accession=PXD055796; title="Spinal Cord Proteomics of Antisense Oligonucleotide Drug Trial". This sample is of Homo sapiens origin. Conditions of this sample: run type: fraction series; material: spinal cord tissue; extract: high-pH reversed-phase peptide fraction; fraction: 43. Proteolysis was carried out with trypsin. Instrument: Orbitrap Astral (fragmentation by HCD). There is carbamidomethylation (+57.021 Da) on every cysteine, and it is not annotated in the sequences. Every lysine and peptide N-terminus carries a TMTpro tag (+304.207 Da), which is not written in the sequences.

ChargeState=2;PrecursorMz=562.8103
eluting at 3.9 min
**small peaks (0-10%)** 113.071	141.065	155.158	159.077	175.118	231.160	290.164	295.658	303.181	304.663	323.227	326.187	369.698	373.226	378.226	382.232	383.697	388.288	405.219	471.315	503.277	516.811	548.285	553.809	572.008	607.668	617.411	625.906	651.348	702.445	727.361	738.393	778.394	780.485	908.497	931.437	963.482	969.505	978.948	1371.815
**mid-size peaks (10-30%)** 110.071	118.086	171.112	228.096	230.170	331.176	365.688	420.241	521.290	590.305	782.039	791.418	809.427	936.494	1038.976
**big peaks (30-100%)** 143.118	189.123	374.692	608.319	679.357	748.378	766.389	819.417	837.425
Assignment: DTSASAVAV, probability 0.99
Molecular formula: C41[13C]7H82N10[15N]2O18; Cleavages seen: 8 of 8; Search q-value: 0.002; From protein: Trifunctional enzyme subunit alpha, mitochondrial (HADHA, P40939); Residues: 520-528; Protein's organism: Homo sapiens; Observed mass: 1123.606 Da; Order taken from the database: none
Identified fragments: y1 118.086 | SA-H2O internal 141.065 | SA internal 159.077 | y2-H2O 171.112 | y2 189.123 | b1 420.241 | b2-H2O 503.277 | b2 521.290 | b3-H2O 590.305 | b3 608.319 | b4 679.357 | a5 738.393 | b5-H2O 748.378 | b5 766.389 | a6 809.427 | b6-H2O 819.417 | b6 837.425 | a7 908.497 | b7 936.494